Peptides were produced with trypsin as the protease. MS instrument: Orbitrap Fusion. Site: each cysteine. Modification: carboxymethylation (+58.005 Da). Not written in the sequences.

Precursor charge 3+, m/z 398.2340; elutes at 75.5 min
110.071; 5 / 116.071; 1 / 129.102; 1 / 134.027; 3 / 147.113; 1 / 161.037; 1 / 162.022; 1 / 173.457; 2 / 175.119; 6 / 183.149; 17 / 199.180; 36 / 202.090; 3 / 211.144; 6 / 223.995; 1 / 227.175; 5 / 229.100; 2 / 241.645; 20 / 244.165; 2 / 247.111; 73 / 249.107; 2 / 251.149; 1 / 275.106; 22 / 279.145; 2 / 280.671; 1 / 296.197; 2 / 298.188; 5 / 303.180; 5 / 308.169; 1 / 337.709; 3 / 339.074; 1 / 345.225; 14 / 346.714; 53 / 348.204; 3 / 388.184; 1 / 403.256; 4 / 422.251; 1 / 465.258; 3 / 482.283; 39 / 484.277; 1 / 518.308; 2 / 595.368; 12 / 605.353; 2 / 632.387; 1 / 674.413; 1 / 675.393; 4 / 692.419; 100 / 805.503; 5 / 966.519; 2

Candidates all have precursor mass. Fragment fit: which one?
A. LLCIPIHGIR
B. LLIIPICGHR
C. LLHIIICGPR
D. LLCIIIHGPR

Chosen: A (LLCIPIHGIR). Matched ions (b and y): 12 for A, 3 for B, 3 for C and 8 for D.

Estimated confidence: 0.99
Matched peaks: 110.07 -> H immonium; 175.12 -> y1; 183.15 -> IP-CO internal; 199.18 -> a2; 211.14 -> IP internal; 227.18 -> b2; 241.65 -> y4++; 247.11 -> LC-CO internal; 251.15 -> IH internal; 275.11 -> LC internal; 298.19 -> y5++; 345.23 -> y3; 346.71 -> y6++; 348.20 -> PIH internal; 403.26 -> y7++; 465.26 -> y4-NH3; 482.28 -> y4; 518.31 -> PIHGI internal; 595.37 -> y5; 675.39 -> y6-NH3; 692.42 -> y6; 805.50 -> y7; 966.52 -> y8